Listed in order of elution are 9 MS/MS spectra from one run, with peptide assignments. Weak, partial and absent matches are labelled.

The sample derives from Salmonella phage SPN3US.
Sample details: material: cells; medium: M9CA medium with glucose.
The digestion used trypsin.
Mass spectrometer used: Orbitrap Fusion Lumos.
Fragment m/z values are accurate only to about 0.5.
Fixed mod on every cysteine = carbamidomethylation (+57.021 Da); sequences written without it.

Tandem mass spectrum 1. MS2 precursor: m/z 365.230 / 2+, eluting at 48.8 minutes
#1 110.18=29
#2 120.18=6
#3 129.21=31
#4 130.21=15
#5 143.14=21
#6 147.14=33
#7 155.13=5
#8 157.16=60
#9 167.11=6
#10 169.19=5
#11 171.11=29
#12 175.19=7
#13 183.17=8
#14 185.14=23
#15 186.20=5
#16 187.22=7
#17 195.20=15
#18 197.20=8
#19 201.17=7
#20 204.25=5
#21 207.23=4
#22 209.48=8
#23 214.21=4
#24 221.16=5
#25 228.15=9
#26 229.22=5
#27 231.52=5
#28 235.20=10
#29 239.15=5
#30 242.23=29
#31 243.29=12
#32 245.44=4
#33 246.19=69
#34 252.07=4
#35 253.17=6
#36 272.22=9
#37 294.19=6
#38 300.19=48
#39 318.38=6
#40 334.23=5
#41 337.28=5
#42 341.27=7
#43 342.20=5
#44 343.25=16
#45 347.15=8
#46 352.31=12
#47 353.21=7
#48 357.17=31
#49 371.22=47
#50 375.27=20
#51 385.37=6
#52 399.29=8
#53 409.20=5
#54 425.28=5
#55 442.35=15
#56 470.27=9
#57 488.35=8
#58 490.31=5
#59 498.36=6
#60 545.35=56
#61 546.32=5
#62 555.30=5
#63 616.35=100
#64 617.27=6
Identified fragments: 147.14 y1 +K, 246.19 y2 +V, 375.27 y3 +E, 488.35 y4 +L, 545.35 y5 +G, 616.35 y6 +A, 185.14 b2 +IA, 242.23 b3 +G, 129.21 y1-H2O, 228.15 y2-H2O, 470.27 y4-H2O, 167.11 b2-H2O, 337.28 b4-H2O, 157.16 a2, 214.21 a3, 546.32 y5 iso1, 617.27 y6 iso1
Best hit: IAGLEVK
ID confidence: confident, 98%

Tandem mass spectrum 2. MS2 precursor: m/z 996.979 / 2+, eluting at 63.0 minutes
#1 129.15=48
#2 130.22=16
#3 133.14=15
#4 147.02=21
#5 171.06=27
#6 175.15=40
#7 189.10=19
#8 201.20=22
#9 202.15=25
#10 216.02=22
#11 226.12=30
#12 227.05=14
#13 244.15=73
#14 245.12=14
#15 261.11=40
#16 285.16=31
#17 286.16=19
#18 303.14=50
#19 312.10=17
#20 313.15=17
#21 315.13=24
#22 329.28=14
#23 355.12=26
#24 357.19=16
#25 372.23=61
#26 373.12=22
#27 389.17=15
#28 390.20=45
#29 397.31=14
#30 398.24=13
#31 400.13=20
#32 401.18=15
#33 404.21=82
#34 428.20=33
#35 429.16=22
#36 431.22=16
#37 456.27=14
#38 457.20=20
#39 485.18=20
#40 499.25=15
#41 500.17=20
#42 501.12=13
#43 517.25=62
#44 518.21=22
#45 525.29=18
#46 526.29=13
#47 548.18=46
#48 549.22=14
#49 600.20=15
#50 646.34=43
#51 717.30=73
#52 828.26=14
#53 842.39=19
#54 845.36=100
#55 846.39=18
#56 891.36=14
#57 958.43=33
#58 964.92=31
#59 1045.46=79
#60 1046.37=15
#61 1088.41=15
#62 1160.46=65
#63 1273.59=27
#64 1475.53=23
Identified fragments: no ion series assigned
Best hit: not identified

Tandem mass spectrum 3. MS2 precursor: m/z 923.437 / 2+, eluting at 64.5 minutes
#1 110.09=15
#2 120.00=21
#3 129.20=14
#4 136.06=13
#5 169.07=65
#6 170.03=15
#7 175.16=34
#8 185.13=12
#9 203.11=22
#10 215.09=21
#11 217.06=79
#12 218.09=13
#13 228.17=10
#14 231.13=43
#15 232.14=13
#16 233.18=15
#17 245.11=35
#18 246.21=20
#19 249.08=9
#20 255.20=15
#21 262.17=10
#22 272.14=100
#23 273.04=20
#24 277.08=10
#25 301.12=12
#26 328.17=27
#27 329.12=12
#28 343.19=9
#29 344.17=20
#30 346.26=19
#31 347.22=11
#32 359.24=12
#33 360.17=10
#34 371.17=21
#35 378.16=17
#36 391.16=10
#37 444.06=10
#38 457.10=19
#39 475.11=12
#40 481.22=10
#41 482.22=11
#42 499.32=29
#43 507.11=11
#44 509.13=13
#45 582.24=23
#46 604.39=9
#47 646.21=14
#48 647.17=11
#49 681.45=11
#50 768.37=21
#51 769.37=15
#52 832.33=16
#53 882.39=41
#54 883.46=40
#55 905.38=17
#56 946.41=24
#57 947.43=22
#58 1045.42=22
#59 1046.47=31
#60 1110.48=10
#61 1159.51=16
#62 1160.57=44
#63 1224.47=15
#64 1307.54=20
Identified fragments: no ion series assigned
Best hit: none found

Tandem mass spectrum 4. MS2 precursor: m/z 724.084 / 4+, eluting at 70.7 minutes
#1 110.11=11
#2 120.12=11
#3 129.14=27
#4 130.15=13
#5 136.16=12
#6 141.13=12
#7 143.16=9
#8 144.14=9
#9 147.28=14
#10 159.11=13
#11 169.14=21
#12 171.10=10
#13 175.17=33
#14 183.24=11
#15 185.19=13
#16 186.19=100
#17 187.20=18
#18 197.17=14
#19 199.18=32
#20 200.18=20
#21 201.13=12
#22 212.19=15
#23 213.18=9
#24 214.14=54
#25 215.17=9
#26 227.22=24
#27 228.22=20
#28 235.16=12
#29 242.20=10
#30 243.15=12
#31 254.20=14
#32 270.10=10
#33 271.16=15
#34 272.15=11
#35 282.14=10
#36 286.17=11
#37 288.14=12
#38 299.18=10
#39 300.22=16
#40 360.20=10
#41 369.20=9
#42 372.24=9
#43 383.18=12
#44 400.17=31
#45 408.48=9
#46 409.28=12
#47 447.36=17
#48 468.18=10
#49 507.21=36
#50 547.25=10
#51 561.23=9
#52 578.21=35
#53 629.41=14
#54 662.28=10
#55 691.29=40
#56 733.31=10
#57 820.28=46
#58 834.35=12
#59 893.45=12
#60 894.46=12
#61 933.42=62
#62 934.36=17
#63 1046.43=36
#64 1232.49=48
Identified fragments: no ion series assigned
Best hit: no peptide assigned

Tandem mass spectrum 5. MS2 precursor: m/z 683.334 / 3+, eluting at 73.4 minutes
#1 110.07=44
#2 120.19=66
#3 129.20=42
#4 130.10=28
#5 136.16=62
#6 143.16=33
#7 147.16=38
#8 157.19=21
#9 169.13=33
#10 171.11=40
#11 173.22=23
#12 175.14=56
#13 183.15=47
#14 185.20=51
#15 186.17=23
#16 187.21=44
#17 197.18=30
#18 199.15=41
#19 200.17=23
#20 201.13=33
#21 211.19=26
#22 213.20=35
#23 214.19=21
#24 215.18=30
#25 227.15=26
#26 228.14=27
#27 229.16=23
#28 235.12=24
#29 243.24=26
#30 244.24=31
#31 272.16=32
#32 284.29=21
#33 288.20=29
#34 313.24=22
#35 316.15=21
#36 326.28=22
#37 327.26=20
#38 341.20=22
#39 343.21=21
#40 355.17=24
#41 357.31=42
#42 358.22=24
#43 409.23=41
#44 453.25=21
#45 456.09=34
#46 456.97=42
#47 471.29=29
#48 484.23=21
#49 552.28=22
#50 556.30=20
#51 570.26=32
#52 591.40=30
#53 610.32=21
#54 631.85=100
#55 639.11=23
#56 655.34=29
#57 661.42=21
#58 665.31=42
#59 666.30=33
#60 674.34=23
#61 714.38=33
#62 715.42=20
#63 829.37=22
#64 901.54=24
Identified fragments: 175.14 y1 +R, 829.37 y7, 610.32 b10 2+, 157.19 y1-H2O, 228.14 y2-H2O, 341.20 y3-H2O, 120.19 imm F
Best hit: M[+15.9949]ATFM[+15.9949]TEDFLLKNDIAR
ID confidence: unlikely, 30%
Could also be: WRWWWMLPATNGEWK with an M+1 precursor, unlikely, 5%

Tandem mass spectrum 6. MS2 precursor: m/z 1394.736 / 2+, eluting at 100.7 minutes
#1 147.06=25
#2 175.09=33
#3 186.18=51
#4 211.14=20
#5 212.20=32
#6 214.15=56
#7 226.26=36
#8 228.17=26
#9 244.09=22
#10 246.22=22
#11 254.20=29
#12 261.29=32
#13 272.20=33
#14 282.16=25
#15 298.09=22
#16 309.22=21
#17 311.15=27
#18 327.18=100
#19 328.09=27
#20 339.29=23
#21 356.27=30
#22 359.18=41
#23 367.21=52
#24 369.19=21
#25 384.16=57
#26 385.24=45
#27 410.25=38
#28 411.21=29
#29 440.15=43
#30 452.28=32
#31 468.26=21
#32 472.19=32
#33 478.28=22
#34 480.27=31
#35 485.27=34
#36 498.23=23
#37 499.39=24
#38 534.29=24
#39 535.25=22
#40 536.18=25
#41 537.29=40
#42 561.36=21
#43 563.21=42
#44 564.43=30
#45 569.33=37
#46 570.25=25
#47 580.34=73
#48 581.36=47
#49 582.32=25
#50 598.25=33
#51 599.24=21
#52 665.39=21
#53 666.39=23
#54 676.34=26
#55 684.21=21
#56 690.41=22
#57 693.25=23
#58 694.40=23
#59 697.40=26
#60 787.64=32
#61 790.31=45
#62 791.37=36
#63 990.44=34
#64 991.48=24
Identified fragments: 147.06 y1 +K, 246.22 y2 +V, 561.36 y5 +DEA, 790.31 y7 +TQ, 990.44 y9 +TV, 214.15 b2 +NV, 327.18 b3 +L, 384.16 b4 +G, 598.25 b6 +LT, 228.17 y2-H2O, 309.22 b3-H2O, 480.27 b5-NH3, 580.34 b6-H2O, 186.18 a2, 991.48 y9 iso1
Best hit: NVLGLTLPQTLEQYDITVTQDEAVK
ID confidence: probable, 90%

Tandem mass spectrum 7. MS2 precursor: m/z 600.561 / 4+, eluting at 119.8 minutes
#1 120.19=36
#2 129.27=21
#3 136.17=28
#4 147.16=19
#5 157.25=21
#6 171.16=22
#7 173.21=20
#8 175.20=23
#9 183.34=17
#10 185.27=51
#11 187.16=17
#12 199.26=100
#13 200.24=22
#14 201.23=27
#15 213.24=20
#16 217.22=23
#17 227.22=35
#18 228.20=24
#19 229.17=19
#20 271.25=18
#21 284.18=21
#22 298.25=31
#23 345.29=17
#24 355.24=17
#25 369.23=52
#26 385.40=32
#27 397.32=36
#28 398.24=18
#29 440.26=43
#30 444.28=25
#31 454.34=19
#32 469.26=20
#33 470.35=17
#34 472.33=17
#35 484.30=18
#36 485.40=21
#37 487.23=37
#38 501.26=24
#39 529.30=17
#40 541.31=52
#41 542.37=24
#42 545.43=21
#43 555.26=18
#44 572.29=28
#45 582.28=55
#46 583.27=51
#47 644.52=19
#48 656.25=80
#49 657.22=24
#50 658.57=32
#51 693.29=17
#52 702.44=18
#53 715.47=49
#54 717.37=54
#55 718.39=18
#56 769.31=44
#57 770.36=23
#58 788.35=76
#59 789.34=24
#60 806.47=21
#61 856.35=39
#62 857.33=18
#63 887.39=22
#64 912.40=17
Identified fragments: no ion series assigned
Best hit: none found

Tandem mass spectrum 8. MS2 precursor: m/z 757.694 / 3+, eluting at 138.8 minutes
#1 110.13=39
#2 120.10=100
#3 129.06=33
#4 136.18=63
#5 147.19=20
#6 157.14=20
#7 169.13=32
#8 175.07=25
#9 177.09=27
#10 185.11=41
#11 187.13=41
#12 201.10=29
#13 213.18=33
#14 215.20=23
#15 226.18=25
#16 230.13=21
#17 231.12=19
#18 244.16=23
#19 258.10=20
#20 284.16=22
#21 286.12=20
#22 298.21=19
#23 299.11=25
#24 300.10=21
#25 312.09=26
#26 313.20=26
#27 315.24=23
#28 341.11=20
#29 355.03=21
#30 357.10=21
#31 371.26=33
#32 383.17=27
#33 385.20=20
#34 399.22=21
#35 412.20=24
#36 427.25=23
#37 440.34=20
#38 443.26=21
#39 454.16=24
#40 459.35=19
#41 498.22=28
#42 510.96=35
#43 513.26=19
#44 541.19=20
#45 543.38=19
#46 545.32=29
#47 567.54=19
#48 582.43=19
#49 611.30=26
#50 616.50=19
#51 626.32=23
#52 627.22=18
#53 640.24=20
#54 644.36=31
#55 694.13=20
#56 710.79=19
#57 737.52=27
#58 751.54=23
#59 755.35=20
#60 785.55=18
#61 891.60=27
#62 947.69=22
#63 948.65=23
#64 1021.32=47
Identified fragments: no ion series assigned
Best hit: unidentified

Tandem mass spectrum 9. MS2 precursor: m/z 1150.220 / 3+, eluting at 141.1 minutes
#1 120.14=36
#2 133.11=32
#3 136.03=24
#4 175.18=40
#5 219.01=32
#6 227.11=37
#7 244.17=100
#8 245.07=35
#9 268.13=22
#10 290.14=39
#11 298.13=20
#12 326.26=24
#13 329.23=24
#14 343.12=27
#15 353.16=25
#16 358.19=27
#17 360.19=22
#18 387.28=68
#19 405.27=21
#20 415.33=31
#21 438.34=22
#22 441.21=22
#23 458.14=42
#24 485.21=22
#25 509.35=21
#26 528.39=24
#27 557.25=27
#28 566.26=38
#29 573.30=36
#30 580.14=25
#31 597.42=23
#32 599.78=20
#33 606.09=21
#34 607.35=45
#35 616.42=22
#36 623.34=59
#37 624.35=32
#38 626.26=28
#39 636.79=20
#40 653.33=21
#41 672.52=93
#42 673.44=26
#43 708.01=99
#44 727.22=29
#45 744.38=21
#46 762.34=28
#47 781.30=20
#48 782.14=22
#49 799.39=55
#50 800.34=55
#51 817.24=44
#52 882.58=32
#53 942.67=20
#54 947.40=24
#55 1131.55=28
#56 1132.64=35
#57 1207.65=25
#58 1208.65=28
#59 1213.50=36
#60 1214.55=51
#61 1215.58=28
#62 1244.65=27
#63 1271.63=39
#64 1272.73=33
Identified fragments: 175.18 y1 +R, 360.19 y3 +AN, 727.22 y6 +HDD, 485.21 y8 2+ +LE, 1213.50 y10 +PF, 607.35 y10 2+, 244.17 b2 +DQ, 343.12 b3 +V, 458.14 b4 +D, 326.26 b3-NH3, 441.21 b4-NH3, 799.39 y14 2+ or y22 3+, 120.14 imm F, 136.03 imm Y
Best hit: DQVDYMDVSTQQVVSVGASLIPFLEHDDANR
ID confidence: probable, 90%